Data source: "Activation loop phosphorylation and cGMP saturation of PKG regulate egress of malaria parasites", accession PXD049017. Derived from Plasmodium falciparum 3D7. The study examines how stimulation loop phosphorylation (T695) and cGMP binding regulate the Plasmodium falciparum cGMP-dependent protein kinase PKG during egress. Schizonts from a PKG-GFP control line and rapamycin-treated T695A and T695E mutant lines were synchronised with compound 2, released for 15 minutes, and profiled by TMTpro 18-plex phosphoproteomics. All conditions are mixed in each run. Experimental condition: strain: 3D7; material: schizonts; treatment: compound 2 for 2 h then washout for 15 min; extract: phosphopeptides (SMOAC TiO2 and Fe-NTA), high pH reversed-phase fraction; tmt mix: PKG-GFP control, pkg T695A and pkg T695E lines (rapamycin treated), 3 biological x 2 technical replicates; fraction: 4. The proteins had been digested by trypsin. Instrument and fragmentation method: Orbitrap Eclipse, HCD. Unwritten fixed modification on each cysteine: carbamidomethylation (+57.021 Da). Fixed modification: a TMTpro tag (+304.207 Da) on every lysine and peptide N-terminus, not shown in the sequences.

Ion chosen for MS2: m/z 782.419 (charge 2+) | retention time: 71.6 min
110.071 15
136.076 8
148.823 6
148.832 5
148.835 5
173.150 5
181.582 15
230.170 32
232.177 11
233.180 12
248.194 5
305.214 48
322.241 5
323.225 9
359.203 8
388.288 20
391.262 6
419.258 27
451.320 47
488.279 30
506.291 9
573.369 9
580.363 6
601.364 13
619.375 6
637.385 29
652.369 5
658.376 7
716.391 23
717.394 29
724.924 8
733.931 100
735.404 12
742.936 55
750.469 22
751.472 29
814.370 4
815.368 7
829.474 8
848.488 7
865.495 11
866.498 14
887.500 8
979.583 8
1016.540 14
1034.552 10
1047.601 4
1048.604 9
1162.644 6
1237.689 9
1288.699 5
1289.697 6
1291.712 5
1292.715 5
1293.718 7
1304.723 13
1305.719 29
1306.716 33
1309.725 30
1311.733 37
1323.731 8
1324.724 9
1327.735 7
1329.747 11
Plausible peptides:
#1 NS[+79.9663]IDLGEK (confidence 0.99)
Elemental formula: C52[13C]14H113N12[15N]4O24P; Monoisotopic mass: 1562.8202 Da; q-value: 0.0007; Protein match: ubiquitinyl hydrolase 1 (PF3D7_1408700, Q8IM09); Taxon: Plasmodium falciparum; Order taken from the database: S2-I3
Ion assignments: 451.320 -> y1; 580.363 -> y2; 637.385 -> y3; 750.469 -> y4; 865.495 -> y5; 419.258 -> b1; 814.370 -> b4; 619.375 -> y3-H2O; 1047.601 -> y7-H3PO4; 488.279 -> b2-H3PO4; 601.364 -> b3-H3PO4; 716.391 -> b4-H3PO4; 829.474 -> b5-H3PO4; 391.262 -> a1; 305.214 -> tag ion